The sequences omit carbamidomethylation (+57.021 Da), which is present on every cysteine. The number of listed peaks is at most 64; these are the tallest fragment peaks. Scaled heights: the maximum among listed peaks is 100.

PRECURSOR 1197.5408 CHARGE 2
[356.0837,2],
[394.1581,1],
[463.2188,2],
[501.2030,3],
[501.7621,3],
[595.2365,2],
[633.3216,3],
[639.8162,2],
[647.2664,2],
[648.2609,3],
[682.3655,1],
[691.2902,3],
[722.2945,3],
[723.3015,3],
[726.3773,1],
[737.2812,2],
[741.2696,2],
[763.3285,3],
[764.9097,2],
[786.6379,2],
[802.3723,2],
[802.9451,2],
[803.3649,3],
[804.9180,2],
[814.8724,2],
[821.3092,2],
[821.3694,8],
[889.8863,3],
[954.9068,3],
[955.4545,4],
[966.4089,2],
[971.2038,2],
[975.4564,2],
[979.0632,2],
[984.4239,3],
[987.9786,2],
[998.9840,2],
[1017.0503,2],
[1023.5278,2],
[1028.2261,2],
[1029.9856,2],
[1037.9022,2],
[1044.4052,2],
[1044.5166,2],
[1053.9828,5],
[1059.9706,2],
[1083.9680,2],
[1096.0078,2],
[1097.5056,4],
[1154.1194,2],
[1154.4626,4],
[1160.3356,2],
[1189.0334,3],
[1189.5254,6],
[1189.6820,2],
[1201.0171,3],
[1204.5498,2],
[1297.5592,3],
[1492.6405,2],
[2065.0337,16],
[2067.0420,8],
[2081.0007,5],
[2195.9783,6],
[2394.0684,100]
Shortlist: {"TVDEGYGVYLTYNLDGGDRTAD": "85%"}
Calculated monoisotopic mass: 2393.0659 Da | Precursor error: +0.5 ppm | Bond coverage: 5 of 21 | Observed mass: 2393.067 Da | Specificity: one end was not made by the enzyme | Order not shown by the fragments: T1-G7, T11-D15, G16-D22
Labelled peaks: 647.2664 -> b6-H2O; 691.2902 -> y7; 722.2945 -> b7; 821.3694 -> b8; 966.4089 -> b9-H2O; 984.4239 -> b9; 1097.5056 -> b10; 1189.0334 -> prec-NH3 2+; 1189.5254 -> prec-NH3 2+ iso1; 1297.5592 -> y12; 2394.0684 -> prec

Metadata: The sample was digested using trypsin. Mass spectrometer timsTOF Pro, fragmentation CID.